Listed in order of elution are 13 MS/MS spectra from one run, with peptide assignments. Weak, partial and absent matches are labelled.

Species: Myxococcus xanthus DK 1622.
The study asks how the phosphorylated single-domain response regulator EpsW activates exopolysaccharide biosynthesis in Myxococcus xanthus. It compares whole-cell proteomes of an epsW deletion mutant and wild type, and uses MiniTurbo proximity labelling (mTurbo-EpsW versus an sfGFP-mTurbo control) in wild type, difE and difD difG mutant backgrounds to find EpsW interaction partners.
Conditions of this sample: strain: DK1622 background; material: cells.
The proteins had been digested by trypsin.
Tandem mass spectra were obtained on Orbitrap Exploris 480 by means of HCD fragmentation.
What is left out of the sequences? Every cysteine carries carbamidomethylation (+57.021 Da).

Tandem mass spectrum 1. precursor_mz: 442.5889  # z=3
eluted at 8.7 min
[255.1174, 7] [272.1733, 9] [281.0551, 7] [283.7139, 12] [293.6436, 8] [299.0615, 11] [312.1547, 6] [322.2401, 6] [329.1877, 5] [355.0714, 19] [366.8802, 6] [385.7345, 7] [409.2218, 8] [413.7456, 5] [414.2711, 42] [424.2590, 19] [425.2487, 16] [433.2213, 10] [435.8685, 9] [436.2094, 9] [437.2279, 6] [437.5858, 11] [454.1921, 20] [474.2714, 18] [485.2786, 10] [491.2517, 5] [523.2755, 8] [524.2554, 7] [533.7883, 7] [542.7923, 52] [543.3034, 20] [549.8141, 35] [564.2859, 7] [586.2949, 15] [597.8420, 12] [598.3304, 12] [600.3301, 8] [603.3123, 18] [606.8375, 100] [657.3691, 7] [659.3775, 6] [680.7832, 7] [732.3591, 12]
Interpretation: no reliable match
Measured neutral mass: 1324.745 Da

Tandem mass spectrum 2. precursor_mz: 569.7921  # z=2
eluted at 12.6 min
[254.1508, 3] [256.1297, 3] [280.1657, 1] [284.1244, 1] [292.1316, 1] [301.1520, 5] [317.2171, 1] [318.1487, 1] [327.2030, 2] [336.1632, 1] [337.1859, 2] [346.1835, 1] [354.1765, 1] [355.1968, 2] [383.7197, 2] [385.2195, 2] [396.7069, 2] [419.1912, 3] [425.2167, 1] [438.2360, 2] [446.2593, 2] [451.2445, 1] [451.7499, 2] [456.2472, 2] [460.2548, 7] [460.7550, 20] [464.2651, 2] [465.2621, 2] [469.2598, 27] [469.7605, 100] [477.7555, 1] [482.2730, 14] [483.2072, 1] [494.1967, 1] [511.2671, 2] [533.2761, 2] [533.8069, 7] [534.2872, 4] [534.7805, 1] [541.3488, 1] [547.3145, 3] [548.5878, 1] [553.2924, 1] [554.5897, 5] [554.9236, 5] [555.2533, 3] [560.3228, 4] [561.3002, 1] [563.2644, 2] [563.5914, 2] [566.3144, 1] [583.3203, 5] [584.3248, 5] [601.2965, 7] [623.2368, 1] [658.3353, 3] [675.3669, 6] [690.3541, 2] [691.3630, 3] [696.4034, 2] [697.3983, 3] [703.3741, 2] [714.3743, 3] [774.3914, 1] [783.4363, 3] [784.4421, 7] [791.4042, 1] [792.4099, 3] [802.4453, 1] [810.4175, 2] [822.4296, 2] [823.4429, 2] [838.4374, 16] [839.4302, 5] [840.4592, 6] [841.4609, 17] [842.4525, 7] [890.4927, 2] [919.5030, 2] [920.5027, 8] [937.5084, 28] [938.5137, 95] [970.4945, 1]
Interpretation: SNVYQTEVAK
Estimated probability: 0.75
Measured neutral mass: 1137.570 Da
Fragment ions:
m/z 284.1244: b3-NH3
m/z 301.1520: b3
m/z 317.2171: y3
m/z 446.2593: y4
m/z 460.2548: y8-H2O(2+)
m/z 469.2598: y8(2+)
m/z 547.3145: y5
m/z 658.3353: y6-NH3
m/z 675.3669: y6
m/z 838.4374: y7
m/z 919.5030: y8-H2O
m/z 937.5084: y8

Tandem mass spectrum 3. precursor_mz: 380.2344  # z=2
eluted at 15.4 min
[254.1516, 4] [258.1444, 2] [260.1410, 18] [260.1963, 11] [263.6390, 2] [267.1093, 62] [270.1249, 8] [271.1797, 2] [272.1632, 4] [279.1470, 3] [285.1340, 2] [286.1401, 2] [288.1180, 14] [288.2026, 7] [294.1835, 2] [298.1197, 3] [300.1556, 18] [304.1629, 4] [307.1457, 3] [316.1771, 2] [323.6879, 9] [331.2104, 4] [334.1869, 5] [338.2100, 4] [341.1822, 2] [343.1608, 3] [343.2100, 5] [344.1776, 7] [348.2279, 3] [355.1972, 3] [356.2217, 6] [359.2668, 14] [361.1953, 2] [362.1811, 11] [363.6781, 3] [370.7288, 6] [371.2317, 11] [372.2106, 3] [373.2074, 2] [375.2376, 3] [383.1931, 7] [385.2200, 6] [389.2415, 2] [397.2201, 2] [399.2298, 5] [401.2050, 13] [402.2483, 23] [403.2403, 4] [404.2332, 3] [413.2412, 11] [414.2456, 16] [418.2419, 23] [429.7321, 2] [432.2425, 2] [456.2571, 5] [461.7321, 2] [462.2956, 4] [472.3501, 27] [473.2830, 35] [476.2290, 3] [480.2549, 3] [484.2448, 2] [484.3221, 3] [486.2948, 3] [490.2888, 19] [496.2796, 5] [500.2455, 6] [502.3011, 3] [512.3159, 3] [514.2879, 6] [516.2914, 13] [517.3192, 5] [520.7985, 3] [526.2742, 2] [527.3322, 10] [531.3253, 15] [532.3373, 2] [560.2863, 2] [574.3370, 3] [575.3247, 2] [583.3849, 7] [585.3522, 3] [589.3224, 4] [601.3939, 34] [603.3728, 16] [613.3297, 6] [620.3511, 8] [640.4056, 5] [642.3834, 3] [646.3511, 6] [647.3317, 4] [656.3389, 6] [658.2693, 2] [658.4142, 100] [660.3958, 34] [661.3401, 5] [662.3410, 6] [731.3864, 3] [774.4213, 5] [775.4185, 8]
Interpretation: TGELIVK
Estimated probability: 0.70
Measured neutral mass: 758.454 Da
Fragment ions:
m/z 288.1180: b3
m/z 300.1556: GEL internal
m/z 359.2668: y3
m/z 371.2317: precursor-H2O(2+)
m/z 373.2074: a4
m/z 383.1931: b4-H2O
m/z 401.2050: b4
m/z 413.2412: GELI internal
m/z 472.3501: y4
m/z 486.2948: a5
m/z 496.2796: b5-H2O
m/z 514.2879: b5
m/z 583.3849: y5-H2O
m/z 601.3939: y5
m/z 640.4056: y6-H2O
m/z 658.4142: y6

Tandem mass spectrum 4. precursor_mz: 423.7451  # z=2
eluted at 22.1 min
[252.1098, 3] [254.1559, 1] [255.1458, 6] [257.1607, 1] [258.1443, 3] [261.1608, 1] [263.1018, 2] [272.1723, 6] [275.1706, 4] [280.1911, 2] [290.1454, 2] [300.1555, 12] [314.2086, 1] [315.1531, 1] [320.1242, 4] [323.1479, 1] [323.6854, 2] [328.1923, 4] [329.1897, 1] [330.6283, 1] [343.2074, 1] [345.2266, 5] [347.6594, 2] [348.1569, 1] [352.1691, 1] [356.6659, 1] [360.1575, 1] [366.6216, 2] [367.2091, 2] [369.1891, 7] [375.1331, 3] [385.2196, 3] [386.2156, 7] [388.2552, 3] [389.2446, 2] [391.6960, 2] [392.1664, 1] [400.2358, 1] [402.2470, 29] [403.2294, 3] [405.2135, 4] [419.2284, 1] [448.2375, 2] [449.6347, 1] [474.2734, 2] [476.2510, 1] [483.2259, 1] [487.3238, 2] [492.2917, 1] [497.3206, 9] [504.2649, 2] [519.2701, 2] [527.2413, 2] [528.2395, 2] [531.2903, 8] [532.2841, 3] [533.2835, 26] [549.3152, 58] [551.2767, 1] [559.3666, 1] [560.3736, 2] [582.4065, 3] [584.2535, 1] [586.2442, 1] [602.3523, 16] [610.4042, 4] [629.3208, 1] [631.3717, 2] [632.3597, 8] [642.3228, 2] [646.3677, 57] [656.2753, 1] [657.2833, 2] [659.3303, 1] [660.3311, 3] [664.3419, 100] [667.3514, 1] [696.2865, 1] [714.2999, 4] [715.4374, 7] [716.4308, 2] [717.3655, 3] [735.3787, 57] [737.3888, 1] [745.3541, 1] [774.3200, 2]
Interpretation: no peptide assigned
Measured neutral mass: 845.476 Da
Part of the spectrum fits: MIDVLQK, charge 2, m/z 423.74; its peaks: y2 275.1706, b3 360.1575, y3 388.2552, y4 487.3238, y5 602.3523, y6 715.4374

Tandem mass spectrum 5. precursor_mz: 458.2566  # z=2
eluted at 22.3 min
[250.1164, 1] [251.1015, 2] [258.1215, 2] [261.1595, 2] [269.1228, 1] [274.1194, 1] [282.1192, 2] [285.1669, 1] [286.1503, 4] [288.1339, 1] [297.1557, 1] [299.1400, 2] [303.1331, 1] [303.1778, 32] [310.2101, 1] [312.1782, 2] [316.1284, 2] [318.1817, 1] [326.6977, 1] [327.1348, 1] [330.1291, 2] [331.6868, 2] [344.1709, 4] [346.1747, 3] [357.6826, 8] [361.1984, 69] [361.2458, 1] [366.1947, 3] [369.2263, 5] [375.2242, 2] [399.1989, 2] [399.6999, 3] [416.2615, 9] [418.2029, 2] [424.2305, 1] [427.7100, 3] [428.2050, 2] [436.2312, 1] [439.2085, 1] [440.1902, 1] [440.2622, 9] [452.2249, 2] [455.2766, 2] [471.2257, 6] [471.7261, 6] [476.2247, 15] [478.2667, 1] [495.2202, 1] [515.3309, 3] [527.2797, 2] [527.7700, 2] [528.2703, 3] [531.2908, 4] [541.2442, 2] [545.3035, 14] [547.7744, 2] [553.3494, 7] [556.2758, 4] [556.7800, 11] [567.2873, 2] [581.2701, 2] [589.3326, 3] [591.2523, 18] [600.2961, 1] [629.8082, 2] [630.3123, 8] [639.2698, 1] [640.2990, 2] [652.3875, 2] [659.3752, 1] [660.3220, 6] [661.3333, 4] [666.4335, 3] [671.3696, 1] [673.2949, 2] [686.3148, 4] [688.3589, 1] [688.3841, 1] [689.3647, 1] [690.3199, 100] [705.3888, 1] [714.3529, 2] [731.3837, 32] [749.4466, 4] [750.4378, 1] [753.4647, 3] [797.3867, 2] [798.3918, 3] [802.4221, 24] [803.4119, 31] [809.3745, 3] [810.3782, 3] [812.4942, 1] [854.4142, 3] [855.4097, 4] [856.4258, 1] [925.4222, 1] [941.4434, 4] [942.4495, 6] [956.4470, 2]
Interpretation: IAWELQR
Estimated probability: 0.90
Modifications: none
Formula: C42H66N12O11
Share of listed intensity explained: 22%
Protein: Membrane protein (MXAN_5864, Q1D022)
Measured neutral mass: 914.499 Da
Fragment ions:
m/z 285.1669: y2-H2O
m/z 286.1503: y2-NH3
m/z 303.1778: y2
m/z 357.6826: y5-NH3(2+)
m/z 366.1947: y5(2+)
m/z 416.2615: y3
m/z 545.3035: y4
m/z 714.3529: y5-NH3
m/z 731.3837: y5
m/z 802.4221: y6
Likely co-fragmented peptide: IFGLSGHELDQR, charge 3, m/z 457.90; its peaks: b2 261.1595, b3 318.1817, y3 418.2029, y4 531.2908, y6 797.3867, y7 854.4142, y8 941.4434

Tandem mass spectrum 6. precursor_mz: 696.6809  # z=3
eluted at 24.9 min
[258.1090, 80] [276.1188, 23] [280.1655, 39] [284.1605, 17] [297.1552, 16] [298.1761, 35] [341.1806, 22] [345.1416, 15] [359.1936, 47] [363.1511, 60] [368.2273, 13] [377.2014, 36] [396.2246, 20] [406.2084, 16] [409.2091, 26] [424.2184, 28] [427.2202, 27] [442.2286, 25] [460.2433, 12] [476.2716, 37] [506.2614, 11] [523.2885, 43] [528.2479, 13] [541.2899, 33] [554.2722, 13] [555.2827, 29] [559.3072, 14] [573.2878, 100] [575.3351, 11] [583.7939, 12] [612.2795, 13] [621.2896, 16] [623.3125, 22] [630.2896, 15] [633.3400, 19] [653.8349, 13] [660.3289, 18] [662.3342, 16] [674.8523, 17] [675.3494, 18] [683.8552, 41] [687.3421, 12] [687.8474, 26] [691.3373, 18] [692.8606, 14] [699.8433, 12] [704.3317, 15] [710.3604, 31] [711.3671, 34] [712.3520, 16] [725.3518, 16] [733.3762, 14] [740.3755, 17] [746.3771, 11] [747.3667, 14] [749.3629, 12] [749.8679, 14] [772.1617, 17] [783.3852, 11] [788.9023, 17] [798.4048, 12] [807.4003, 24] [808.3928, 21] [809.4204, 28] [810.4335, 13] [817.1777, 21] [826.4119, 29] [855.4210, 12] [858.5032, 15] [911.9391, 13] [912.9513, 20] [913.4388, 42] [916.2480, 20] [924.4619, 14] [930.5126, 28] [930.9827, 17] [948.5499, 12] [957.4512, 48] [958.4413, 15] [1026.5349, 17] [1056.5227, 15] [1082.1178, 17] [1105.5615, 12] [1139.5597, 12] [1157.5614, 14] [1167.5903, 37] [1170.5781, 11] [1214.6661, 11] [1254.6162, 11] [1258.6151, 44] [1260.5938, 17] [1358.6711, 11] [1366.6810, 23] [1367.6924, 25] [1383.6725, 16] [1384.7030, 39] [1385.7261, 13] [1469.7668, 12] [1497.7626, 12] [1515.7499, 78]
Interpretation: unidentified
Measured neutral mass: 2087.021 Da

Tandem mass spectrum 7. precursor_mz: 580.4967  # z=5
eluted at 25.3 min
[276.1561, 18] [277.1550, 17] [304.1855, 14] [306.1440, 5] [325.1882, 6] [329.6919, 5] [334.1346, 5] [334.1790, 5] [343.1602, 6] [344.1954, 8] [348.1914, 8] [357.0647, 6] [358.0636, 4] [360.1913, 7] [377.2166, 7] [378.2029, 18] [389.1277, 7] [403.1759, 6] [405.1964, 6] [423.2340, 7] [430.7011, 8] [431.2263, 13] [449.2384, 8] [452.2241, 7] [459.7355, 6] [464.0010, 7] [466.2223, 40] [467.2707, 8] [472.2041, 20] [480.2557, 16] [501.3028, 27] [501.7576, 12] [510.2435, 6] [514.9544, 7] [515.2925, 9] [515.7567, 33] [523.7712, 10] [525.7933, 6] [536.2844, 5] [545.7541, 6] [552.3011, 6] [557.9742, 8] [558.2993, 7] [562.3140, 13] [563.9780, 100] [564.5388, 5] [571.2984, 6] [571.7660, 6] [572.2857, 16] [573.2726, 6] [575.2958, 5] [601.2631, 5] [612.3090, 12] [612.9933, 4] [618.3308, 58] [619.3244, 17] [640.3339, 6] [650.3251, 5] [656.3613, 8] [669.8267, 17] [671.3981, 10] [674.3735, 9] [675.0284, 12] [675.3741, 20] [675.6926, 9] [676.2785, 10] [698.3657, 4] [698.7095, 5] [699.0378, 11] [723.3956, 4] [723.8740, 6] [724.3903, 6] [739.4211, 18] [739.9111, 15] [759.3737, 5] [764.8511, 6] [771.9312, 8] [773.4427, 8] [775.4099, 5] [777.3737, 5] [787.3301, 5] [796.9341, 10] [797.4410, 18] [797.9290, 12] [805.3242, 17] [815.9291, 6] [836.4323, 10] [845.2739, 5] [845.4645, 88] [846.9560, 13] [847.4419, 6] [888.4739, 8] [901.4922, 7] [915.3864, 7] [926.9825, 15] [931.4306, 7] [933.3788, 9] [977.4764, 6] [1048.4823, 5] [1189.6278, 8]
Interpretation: not identified
Measured neutral mass: 2897.447 Da

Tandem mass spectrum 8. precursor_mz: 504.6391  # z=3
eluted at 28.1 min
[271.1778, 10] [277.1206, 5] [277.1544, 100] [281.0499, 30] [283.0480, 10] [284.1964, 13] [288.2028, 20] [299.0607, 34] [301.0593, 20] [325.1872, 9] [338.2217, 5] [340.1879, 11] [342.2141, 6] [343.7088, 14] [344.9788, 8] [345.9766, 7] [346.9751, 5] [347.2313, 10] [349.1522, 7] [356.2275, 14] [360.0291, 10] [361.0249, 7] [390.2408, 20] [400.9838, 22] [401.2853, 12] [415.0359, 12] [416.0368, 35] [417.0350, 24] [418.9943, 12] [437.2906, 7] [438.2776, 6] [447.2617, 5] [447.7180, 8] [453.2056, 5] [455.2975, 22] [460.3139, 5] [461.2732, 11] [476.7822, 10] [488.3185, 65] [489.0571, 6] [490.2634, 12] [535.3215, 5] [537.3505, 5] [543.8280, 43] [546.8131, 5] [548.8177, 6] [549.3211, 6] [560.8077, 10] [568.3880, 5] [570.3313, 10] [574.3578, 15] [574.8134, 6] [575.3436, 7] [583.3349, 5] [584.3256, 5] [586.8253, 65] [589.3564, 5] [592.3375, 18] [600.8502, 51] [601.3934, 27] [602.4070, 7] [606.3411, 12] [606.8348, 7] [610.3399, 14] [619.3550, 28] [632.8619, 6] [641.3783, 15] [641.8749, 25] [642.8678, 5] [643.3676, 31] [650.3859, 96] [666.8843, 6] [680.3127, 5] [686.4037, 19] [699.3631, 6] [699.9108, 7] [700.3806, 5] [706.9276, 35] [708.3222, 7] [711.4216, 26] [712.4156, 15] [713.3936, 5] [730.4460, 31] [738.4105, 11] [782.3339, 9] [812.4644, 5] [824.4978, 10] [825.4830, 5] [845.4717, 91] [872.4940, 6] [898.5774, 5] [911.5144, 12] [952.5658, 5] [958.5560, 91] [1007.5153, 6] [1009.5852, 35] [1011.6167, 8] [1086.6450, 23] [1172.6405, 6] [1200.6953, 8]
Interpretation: VIVNKLDEISLLR
Estimated probability: 0.90
Modifications: none
Formula: C68H122N18O20
Share of listed intensity explained: 41%
Protein: DNA 3'-5' helicase (MXAN_1992, Q1DAU6)
Measured neutral mass: 1510.895 Da
Fragment ions:
m/z 271.1778: y2-NH3
m/z 288.2028: y2
m/z 342.2141: VNK internal
m/z 356.2275: NKL internal
m/z 401.2853: y3
m/z 447.2617: b8-H2O(2+)
m/z 455.2975: IVNK internal
m/z 488.3185: y4
m/z 535.3215: y9-NH3(2+)
m/z 543.8280: y9(2+)
m/z 592.3375: y10-NH3(2+)
m/z 600.8502: y10(2+)
m/z 641.3783: y11-H2O(2+)
m/z 641.8749: y11-NH3(2+)
m/z 650.3859: y11(2+)
m/z 706.9276: y12(2+)
m/z 730.4460: y6
m/z 845.4717: y7
m/z 911.5144: b8
m/z 958.5560: y8
m/z 1086.6450: y9
m/z 1200.6953: y10

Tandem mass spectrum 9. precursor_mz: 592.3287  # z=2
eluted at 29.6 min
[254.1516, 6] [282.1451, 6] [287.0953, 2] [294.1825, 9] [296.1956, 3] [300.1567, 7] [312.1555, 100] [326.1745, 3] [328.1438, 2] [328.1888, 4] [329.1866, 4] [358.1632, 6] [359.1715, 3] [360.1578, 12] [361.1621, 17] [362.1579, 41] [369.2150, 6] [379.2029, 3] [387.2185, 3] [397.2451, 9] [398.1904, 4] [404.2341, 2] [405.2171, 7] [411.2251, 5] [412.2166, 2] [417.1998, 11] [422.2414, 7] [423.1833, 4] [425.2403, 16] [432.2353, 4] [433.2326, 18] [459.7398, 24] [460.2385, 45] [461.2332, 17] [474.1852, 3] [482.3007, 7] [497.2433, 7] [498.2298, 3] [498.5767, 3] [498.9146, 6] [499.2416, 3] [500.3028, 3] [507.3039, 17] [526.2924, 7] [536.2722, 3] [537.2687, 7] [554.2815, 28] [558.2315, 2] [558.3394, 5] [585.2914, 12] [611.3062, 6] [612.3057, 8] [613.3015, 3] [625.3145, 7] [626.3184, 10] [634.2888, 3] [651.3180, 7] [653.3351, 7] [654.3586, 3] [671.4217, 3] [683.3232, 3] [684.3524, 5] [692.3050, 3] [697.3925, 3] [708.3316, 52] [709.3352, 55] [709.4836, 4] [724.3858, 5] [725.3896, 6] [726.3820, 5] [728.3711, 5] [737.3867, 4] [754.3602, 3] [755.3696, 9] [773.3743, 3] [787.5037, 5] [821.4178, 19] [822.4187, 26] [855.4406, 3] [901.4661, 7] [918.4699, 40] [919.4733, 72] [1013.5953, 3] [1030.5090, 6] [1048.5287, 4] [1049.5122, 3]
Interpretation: unidentified
Measured neutral mass: 1182.643 Da
Part of the spectrum fits: EAVPVDLEPLGNDQFK, charge 3, m/z 590.97; its peaks: y2 294.1825, b3 300.1567, y3 422.2414, y4 537.2687, b6 611.3062, y6 708.3316, b7 724.3858, y7 821.4178, y8 918.4699

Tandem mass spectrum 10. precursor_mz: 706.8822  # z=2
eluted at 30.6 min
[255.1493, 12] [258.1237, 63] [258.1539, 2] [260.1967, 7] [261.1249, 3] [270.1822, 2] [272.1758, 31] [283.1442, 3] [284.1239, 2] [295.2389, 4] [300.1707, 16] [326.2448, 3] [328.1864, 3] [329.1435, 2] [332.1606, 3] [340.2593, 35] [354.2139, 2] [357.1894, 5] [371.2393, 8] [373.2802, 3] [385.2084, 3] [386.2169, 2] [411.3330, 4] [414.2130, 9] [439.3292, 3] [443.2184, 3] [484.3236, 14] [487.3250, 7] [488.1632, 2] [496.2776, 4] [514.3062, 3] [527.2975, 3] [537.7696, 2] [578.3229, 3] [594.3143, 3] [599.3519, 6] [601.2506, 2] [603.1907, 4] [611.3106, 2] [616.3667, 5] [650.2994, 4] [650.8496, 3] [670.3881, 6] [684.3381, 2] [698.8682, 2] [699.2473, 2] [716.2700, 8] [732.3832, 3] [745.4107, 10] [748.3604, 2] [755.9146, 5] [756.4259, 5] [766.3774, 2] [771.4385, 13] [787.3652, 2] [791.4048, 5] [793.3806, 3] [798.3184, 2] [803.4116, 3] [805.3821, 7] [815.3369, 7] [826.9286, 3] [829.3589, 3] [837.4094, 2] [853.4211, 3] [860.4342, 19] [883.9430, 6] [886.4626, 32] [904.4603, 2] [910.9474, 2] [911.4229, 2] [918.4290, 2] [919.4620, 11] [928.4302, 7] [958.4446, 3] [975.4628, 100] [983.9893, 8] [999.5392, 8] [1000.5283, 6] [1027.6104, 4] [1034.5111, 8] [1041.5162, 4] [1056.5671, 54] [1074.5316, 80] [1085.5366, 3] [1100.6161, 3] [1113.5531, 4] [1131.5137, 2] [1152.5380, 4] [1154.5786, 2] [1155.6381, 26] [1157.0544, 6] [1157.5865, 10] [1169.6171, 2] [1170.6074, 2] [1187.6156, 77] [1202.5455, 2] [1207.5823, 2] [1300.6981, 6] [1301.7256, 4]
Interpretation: none found
Measured neutral mass: 1411.750 Da

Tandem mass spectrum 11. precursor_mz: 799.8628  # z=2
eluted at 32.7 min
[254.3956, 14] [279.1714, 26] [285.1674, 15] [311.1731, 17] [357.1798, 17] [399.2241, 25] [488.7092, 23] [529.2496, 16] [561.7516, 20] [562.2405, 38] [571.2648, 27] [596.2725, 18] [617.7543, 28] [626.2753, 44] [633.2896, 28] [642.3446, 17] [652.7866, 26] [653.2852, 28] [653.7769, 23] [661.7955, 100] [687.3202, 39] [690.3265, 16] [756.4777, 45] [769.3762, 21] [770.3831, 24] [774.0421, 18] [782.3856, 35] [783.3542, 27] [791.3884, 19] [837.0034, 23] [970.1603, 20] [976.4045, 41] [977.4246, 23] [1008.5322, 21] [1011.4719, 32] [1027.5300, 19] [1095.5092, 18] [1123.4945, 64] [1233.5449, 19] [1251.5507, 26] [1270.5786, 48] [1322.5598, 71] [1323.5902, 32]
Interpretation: unknown
Measured neutral mass: 1597.711 Da

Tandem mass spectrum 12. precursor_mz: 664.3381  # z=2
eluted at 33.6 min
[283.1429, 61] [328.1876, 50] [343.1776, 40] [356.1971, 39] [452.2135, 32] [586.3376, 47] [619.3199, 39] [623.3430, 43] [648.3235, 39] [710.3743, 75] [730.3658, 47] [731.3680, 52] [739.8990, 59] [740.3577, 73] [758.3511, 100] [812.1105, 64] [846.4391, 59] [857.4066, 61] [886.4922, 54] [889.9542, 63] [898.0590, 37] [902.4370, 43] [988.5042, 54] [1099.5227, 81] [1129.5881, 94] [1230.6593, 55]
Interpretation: no reliable match
Measured neutral mass: 1326.662 Da

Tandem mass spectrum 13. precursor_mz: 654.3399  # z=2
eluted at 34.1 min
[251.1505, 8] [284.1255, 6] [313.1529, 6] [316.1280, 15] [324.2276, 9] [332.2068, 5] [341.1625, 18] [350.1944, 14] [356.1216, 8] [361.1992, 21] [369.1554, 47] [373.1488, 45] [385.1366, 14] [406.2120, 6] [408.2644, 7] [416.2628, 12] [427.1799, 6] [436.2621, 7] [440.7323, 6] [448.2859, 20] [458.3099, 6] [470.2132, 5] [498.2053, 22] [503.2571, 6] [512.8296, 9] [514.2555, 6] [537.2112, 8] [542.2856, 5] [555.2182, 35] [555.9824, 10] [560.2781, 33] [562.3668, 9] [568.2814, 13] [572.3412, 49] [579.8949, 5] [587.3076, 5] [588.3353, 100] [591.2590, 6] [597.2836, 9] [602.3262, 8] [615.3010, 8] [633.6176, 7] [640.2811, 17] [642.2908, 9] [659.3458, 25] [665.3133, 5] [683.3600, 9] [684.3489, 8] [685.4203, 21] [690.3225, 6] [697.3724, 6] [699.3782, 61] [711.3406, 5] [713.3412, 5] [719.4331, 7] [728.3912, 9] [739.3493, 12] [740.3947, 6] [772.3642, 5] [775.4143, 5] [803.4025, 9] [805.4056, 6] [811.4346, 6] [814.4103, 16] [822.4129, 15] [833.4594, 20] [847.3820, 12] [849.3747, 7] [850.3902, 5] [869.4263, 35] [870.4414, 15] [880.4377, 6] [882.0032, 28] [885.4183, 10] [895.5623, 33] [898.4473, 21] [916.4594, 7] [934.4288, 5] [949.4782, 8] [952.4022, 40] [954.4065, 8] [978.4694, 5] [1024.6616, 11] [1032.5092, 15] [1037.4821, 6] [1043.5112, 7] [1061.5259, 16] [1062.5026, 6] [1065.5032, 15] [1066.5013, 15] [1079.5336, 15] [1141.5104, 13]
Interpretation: unidentified
Measured neutral mass: 1306.665 Da